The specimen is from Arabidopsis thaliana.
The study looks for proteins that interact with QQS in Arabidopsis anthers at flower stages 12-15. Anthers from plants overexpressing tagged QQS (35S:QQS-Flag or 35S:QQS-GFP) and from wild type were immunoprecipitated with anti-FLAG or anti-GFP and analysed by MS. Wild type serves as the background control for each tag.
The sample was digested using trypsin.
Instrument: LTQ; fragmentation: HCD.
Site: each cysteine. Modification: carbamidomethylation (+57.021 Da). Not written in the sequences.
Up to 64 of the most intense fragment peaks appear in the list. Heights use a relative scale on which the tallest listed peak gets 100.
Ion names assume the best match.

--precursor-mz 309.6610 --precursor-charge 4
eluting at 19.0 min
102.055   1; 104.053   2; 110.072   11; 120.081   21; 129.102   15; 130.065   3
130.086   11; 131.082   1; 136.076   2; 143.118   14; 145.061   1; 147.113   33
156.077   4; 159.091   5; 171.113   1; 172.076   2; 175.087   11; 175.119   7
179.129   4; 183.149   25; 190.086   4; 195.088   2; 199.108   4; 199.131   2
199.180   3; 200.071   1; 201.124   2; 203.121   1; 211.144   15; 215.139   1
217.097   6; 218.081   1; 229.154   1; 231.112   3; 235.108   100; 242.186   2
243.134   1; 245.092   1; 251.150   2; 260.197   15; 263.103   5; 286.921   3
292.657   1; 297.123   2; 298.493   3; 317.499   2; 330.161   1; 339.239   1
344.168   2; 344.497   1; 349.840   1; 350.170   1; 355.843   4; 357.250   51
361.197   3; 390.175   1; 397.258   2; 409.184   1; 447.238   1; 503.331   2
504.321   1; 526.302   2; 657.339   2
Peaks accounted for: 147.113: y1, 260.197: y2, 397.258: y3, 199.131: y3++, 526.302: y4, 657.339: y5, 447.238: y7++, 298.493: y7+++, 317.499: y8+++, 355.843: y9+++, 171.113: b2, 129.102: y1-H2O, 130.086: y1-NH3, 242.186: y2-H2O, 143.118: a2, 409.184: int DGHV, 102.055: immonium E, 104.053: immonium M, 110.072: immonium H
Top hit: GLDGHVMEHLK [99%]
Formula: C53H86N16O16S; Calculated monoisotopic mass: 1234.6128 Da; Precursor error: +1.7 ppm; Share of listed intensity explained: 28%; Backbone bonds with an ion: 8 of 10; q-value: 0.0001; Neutral mass: 1234.615 Da; Residues whose order the peaks leave open: G1-L2, H5-V6